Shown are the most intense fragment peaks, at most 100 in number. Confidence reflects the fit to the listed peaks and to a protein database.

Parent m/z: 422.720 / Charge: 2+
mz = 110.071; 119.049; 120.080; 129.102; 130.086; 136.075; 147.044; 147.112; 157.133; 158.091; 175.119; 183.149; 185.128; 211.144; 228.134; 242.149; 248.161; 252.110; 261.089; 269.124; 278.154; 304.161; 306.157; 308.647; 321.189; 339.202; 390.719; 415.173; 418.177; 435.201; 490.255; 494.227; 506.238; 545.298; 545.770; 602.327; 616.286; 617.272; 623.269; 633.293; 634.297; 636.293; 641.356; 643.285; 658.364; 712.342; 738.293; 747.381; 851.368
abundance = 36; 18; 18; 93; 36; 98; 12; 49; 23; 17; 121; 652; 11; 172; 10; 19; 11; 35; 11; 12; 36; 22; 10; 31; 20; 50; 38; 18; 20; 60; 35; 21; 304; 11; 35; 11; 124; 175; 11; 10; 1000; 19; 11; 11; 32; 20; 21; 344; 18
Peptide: PIQAMER
Assignment confidence: high
Modifications: none
Molecular formula: C35H61N11O11S
Calculated monoisotopic mass: 843.4273 Da
Matched intensity: 79%
Protein's organism: Homo sapiens
Neutral mass: 843.425 Da
Fragment ions: 158.091: y1-NH3; 175.119: y1; 183.149: a2; 211.144: b2; 242.149: internal-IQ; 261.089: internal-ME; 304.161: y2; 308.647: y5-H2O++; 321.189: b3-H2O; 339.202: b3; 418.177: y3-NH3; 435.201: y3; 506.238: y4; 616.286: y5-H2O; 617.272: y5-NH3; 634.297: y5; 747.381: y6

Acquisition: The sample was prepared from Homo sapiens. The digesting enzyme was trypsin. Fragmented by HCD.